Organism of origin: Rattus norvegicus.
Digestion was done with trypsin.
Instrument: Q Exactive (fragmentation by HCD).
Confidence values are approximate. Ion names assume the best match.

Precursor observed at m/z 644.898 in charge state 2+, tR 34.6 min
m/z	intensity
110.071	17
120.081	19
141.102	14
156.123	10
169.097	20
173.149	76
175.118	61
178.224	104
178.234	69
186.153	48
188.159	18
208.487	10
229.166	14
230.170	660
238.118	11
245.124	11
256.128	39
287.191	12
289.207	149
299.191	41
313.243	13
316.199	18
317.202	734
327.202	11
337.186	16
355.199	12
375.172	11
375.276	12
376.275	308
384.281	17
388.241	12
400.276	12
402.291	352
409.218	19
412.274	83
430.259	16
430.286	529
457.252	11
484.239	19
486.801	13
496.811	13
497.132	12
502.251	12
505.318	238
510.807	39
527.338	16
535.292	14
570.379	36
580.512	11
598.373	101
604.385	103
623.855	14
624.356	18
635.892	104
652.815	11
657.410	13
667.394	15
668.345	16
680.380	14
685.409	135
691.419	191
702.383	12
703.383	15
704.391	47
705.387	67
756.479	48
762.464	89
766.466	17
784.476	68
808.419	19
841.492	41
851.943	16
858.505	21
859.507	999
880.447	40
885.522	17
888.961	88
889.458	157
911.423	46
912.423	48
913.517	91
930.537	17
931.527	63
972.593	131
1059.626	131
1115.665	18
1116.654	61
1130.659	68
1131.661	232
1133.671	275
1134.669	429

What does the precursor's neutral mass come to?
1287.781 Da = 2 × (m/z − 1.00728).

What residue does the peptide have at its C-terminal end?
Lysine, symbol K.

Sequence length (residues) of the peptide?
Length: 8 residues.

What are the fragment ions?
* 376.275 = y1 +K[+229.1629]
* 505.318 = y2 +E
* 604.385 = y3 +V
* 691.419 = y4 +S
* 859.507 = y6 +PA
* 430.259 = y6++
* 972.593 = y7 +L
* 486.801 = y7++
* 317.202 = b1 +[+229.1629]-S
* 430.286 = b2 +L
* 527.338 = b3 +P
* 598.373 = b4 +A
* 685.409 = b5 +S
* 784.476 = b6 +V
* 913.517 = b7 +E
* 841.492 = y6-H2O
* 412.274 = b2-H2O
* 667.394 = b5-H2O
* 766.466 = b6-H2O
* 289.207 = a1
* 402.291 = a2
* 570.379 = a4
* 657.410 = a5
* 756.479 = a6
* 885.522 = a7
* 635.892 = parent-H2O++
* 141.102 = PA-CO internal
* 169.097 = PA internal
* 238.118 = PAS-H2O internal
* 256.128 = PAS internal
* 355.199 = PASV internal
* 484.239 = PASVE internal
* 230.170 = whole tag

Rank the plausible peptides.
[+229.1629]-SLPASVEK[+229.1629] 99%

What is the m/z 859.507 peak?
At m/z 859.507: y6, corresponding to the last 6 residues (PASVEK), charge 1+.

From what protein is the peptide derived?
Palmitoyltransferase (Zdhhc19, Q2TGJ0), residues 326 to 333.

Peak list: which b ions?
b1, b2, b3, b4, b5, b6 and b7.